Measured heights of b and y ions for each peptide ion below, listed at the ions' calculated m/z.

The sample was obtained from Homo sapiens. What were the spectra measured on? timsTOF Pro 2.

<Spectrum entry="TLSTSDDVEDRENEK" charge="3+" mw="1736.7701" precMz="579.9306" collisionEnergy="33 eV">
<mass>718.810 675.342 567.257 919.412 519.241 762.326 1133.507 668.287 1018.480 790.369 1335.566 1248.534</mass>
<height>100 89 81 76 74 66 64 63 55 41 34 21</height>
<label>"y12(2+)" "y5" "y9(2+)" "y7" "y4" "y13(2+)" "y9" "y11(2+)" "y8" "y6" "y11" "y10"</label>
</Spectrum>

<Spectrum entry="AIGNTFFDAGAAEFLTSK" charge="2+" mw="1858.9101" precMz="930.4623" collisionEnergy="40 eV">
<mass>1403.684 457.241 923.483 1136.537 866.462 595.345 1256.616 604.309 866.404 994.520 937.441 335.193 448.277 751.377 1109.547 795.425 724.388</mass>
<height>100 81 81 81 77 74 73 71 70 60 57 55 51 48 43 41 35</height>
<label>"y13" "b5" "y9" "b12" "y8" "y5" "y12" "b6" "b8" "y10" "b9" "y3" "y4" "b7" "y11" "y7" "y6"</label>
</Spectrum>

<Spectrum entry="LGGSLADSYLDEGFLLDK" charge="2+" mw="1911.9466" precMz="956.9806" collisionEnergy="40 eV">
<mass>262.140 821.440 488.308 864.410 614.314 1092.521 315.166 1049.551 701.346 428.250 1538.737 1414.674 1299.647 936.467 1212.615 1221.563</mass>
<height>100 56 54 52 48 42 42 35 33 31 27 23 16 16 14 9</height>
<label>"y2" "y7" "y4" "b9" "b7" "b11" "b4" "y9" "b8" "b5" "b15" "y12" "y11" "y8" "y10" "b12"</label>
</Spectrum>

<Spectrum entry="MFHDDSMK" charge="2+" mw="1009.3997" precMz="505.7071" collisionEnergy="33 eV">
<mass>595.239 480.212 733.261 365.185 879.367 416.175 732.298</mass>
<height>100 90 81 57 39 35 30</height>
<label>"y5" "y4" "b6" "y3" "y7" "b3" "y6"</label>
</Spectrum>

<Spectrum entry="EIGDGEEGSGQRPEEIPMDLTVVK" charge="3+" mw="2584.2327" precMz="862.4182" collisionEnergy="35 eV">
<mass>451.754 856.456 1143.550 1057.525 899.972 721.313 415.182 993.004 1144.628 730.289 1086.036 1172.060 685.865 928.483 902.502 1370.724 1228.602 805.449 1015.586 874.342 842.376</mass>
<height>100 60 59 55 54 53 49 44 43 41 39 35 35 35 34 27 26 19 17 14 8</height>
<label>"y8(2+)" "y15(2+)" "y21(2+)" "y19(2+)" "y16(2+)" "b14(2+)" "b4" "y18(2+)" "y10" "b7" "y20(2+)" "y22(2+)" "y12(2+)" "y17(2+)" "y8" "y12" "y23(2+)" "y7" "y9" "b9" "b16(2+)"</label>
</Spectrum>

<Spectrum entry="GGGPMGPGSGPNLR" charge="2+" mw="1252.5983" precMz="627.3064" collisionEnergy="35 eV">
<mass>797.426 854.448 499.299 698.293 400.165 643.352 457.186 556.320 985.488 700.374 611.261</mass>
<height>100 99 82 70 67 67 64 55 47 36 28</height>
<label>"y8" "y9" "y4" "b9" "b5" "y6" "b6" "y5" "y10" "y7" "b8"</label>
</Spectrum>

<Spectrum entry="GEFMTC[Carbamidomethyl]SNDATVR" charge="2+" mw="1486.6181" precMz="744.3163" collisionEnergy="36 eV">
<mass>334.140 922.405 762.374 1023.452 1154.493 274.187 675.342 561.299 566.228 446.272 813.291 465.180 1301.561 1042.360</mass>
<height>100 68 61 50 39 34 30 25 22 20 15 13 13 10</height>
<label>"b3" "y8" "y7" "y9" "y10" "y2" "y6" "y5" "b5" "y4" "b7" "b4" "y11" "b9"</label>
</Spectrum>

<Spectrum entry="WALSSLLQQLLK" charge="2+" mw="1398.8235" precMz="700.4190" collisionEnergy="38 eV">
<mass>371.208 373.281 942.598 1029.630 1213.751 1142.714 771.440 855.566 629.398 742.482</mass>
<height>100 100 92 65 63 56 48 46 40 15</height>
<label>"b3" "y3" "y8" "y9" "y11" "y10" "b7" "y7" "y5" "y6"</label>
</Spectrum>